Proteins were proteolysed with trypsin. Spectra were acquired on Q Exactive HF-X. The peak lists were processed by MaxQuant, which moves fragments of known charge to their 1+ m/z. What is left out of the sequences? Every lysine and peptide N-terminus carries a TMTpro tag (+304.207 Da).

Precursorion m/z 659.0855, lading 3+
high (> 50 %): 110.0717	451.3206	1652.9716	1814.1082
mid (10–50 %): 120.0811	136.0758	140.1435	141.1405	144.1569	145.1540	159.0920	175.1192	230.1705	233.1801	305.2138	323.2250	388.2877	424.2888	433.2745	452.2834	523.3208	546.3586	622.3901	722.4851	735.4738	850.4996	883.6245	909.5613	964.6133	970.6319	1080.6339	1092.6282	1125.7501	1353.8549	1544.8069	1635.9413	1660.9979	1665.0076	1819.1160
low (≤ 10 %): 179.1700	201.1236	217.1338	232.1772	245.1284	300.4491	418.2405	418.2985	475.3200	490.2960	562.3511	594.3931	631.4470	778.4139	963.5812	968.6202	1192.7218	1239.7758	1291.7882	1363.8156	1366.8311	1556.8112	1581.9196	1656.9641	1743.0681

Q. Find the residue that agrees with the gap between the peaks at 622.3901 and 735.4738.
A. The residue mass of leucine or isoleucine (L/I) is 113.0841, which matches the gap of 113.0837.

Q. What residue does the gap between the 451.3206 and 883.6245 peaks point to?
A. gap=432.3039; residue=lysine (K) with a TMTpro tag; residue mass=432.3021

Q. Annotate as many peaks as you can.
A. 120.08 is immonium F, 305.21 is tag ion, 424.29 is a1, 451.32 is y1, 452.28 is b1, 523.32 is b2, 594.39 is a3, 622.39 is b3, 735.47 is b4, 850.50 is b5, 883.62 is y2, 963.58 is b6, 1092.63 is b7, 1125.75 is y4, 1353.85 is y6

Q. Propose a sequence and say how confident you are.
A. FAVLDLEKK
Certainty: 0.99
Runners-up: none

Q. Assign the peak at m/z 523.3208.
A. That peak, m/z 523.3208, is b2: the first 2 residues (FA), charge 1+.

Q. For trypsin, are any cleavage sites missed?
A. Cleavage did not occur after K8; the total is 1.

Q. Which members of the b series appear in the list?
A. b1, b2, b3, b4, b5, b6 and b7.

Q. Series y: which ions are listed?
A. y1, y2, y4 and y6.